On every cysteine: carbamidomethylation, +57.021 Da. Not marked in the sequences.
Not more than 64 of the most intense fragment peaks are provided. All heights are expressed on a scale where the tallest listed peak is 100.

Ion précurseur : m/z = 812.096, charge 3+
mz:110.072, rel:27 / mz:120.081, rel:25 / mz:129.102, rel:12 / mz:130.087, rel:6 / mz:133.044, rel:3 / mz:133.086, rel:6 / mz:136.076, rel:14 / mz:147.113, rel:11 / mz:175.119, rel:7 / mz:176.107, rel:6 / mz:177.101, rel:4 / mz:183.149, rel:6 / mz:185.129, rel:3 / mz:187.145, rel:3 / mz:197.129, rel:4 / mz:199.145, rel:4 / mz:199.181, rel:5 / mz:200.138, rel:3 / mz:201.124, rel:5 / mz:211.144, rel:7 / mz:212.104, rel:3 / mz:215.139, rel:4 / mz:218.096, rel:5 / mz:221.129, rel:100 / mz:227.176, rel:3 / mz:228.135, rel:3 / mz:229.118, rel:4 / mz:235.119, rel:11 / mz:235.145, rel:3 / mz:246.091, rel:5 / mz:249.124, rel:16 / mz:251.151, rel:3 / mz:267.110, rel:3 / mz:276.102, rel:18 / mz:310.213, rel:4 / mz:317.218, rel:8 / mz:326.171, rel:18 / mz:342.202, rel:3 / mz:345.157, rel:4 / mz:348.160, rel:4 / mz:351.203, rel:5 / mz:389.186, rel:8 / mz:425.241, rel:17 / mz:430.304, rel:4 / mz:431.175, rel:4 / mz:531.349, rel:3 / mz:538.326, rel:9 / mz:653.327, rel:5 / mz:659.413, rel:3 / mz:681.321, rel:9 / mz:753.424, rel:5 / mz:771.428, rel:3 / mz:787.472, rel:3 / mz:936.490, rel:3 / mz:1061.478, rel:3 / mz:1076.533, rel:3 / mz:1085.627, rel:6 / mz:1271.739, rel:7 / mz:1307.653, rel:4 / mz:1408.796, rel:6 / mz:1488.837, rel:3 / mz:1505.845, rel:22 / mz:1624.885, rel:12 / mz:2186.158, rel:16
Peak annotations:
- 147.11: y1 +K
- 317.22: y3 +GL
- 430.30: y4 +L
- 531.35: y5 +T
- 659.41: y6 +Q
- 787.47: y7 +Q
- 1085.63: y10 +ANL
- 1271.74: y12 +SV
- 1408.80: y13 +H
- 1505.85: y14 +P
- 753.42: y14²⁺
- 2186.16: y20
- 249.12: b2 +TF
- 129.10: y1-H2O
- 130.09: y1-NH3
- 1488.84: y14-NH3
- 1624.89: y15-H2O
- 221.13: a2
- 187.15: internal-TL-CO
- 197.13: internal-TL-H2O
- 200.14: internal-NL-CO
- 201.12: internal-DL-CO
- 215.14: internal-TL
- 228.14: internal-NL
- 229.12: internal-DL
- 235.12: internal-HP
- 251.15: internal-LH
- 342.20: internal-LDL
- 431.18: internal-SDLD
- 110.07: imm. H
- 120.08: imm. F
Peptide: TFSDLDLHPHSVANLQQTLGLK
Probability: 99%
Lower-ranked matches: n/a
PTMs: none; Share of listed intensity explained: 63%; Backbone bonds with an ion: 11 of 21; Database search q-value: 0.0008; Precursor neutral mass: 2433.266 Da

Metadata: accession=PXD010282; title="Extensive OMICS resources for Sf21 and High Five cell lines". The study covers Spodoptera frugiperda and Trichoplusia ni. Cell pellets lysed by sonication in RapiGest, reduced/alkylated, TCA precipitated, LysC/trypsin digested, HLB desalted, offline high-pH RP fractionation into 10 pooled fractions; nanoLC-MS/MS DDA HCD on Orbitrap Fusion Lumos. The sample: strain: Sf21; material: cells; extract: tryptic peptides, high pH reversed-phase prefractionated; method: MaxQuant Andromeda peak list, HCD FTMS. Proteins were digested with trypsin. Multiply charged fragments may be listed at their singly charged m/z, since the data were charge-deconvoluted.